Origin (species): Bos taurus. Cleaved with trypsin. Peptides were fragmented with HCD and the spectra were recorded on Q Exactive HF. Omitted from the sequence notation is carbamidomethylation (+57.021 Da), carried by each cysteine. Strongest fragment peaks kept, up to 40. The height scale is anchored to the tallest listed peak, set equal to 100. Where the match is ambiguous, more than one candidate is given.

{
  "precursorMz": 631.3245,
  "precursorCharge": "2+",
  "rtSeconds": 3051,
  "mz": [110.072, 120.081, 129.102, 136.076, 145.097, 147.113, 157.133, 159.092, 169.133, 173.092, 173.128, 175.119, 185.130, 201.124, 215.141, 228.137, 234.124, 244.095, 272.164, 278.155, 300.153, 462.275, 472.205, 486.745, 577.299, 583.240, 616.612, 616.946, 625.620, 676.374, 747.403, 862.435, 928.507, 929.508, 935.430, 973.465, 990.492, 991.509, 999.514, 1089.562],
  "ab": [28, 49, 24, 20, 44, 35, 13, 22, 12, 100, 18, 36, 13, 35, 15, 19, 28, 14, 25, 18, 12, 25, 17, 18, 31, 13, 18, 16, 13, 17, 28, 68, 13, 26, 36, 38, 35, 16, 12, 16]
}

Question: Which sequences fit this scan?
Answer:
  TAVQDAVDALMK	99%

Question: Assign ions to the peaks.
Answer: 173.092 is b2+, 862.435 is y8+, 145.097 is a2+, 973.465 is y9-NH3+, 990.492 is y9+, 147.113 is y1+, 577.299 is y5+, 747.403 is y7+, 462.275 is y4+, 272.164 is b3+, 129.102 is y1-H2O+, 228.137 is internal-VQ, 278.155 is y2+, 486.745 is y9-H2O++, 676.374 is y6+, 1089.562 is y10+, 244.095 is internal-QD, 185.130 is internal-AL, 157.133 is internal-AL-CO

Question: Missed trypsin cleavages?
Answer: The peptide contains none.

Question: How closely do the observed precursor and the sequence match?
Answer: By calculation the m/z is 631.3265, which means an error of -3.1 ppm.